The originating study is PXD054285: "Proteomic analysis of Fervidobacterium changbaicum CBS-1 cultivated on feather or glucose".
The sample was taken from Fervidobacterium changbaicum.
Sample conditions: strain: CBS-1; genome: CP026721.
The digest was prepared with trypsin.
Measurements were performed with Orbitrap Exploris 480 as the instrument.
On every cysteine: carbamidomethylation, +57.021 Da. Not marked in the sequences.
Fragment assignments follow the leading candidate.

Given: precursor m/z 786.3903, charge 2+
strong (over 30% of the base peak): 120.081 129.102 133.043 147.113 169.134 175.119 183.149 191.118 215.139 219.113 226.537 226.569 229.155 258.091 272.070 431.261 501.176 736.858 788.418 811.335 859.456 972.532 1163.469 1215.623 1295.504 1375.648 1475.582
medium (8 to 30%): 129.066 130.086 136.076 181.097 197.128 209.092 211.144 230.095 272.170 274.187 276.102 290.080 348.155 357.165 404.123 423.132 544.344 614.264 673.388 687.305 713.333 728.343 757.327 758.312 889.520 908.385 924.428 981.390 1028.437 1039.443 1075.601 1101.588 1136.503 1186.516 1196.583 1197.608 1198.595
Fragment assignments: {"y(1)-H2O": 129.102, "y(1)-NH3": 130.086, "imm C(cam)": 133.043, "y(1)": 147.113, "a(2)": 169.134, "b(2)": 197.128, "b(3)": 357.165, "int CNE": 404.123, "y(4)": 431.261, "int PCNE": 501.176, "y(5)": 544.344, "int PCNEI": 614.264, "y(6)": 673.388, "b(6)": 713.333, "y(13)-NH3++": 728.343, "y(13)++": 736.858, "y(7)": 788.418, "y(8)": 859.456, "y(9)": 972.532, "b(9)": 1028.437, "y(10)": 1101.588, "y(11)-H2O": 1197.608, "y(11)-NH3": 1198.595, "y(11)": 1215.623, "y(12)": 1375.648}
Peptide: VPCNEIADELGNLK - very high, 99%
Mods: only the fixed ones; Formula: C66H110N18O24S; Calculated mass: 1570.7661 Da; Error: -0.0 ppm; Intensity explained: 44%; Backbone bonds with an ion: 11 of 13; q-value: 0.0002; Source protein: 2-oxoacid:ferredoxin oxidoreductase subunit gamma (CBS1_01005, A0ABX5QPU9); Protein's organism: Fervidobacterium changbaicum; Precursor neutral mass: 1570.766 Da; Order taken from the database: G11-L13